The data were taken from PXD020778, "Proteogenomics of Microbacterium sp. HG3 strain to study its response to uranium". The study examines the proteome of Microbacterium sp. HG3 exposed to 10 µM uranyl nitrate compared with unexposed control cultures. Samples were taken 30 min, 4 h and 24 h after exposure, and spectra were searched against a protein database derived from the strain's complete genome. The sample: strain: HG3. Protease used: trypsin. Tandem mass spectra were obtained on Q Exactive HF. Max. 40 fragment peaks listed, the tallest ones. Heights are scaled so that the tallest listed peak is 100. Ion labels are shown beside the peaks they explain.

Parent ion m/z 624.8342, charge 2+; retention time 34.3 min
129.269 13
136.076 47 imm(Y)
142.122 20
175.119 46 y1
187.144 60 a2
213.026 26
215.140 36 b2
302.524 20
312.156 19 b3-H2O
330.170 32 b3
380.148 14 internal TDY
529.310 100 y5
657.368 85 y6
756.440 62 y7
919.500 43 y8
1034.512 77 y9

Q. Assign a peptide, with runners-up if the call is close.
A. LTDYVQPTGVR (0.99)